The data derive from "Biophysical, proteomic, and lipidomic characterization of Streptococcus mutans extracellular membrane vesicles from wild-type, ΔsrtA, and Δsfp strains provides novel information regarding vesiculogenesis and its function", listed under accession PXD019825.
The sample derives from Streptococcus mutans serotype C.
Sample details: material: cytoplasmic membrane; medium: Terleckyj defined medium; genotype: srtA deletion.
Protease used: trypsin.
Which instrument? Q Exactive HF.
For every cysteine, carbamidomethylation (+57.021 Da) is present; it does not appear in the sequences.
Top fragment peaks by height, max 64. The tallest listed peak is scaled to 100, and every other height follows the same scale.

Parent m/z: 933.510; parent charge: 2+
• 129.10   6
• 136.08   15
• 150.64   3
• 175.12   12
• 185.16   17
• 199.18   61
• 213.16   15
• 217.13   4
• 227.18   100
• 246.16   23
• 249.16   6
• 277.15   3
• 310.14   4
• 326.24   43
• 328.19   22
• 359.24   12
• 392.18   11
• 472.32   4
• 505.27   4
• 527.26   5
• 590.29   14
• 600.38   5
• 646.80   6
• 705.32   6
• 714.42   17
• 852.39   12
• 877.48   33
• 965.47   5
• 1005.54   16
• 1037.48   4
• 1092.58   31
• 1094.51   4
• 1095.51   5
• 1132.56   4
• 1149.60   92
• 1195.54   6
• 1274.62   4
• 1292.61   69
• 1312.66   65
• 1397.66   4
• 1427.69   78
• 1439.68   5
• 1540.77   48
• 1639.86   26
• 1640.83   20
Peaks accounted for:
- y1+ +R, 175.12
- y2+ +A, 246.16
- y3+ +I, 359.24
- y4+ +L, 472.32
- y5+ +Q, 600.38
- y6+ +N, 714.42
- y7+ +Y, 877.48
- y8+ +Q, 1005.54
- y9+ +S, 1092.58
- y10+ +G, 1149.60
- y11+ +Y, 1312.66
- y12+ +D, 1427.69
- y13+ +L, 1540.77
- y14+ +V, 1639.86
- b2+ +II, 227.18
- b3+ +V, 326.24
- y10-NH3+, 1132.56
- a2+, 199.18
- int. IV-CO, 185.16
- int. IV, 213.16
- int. VLD, 328.19
- int. LDY, 392.18
- immonium Y, 136.08
Ranking: {"IIVLDYGSQYNQLIAR": "99%"}
Modified residues: none
Explained intensity: 79%
Bond coverage: 14 of 15
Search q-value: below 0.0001
Taxon: Streptococcus mutans
Precursor neutral mass: 1865.005 Da
Looks chimeric with: VGDGPFPTELFDQTGER/2 at m/z 932.94, with y5+ 590.29, y7+ 852.39, y8+ 965.47, y9+ 1094.51, y11+ 1292.61, y12+ 1439.68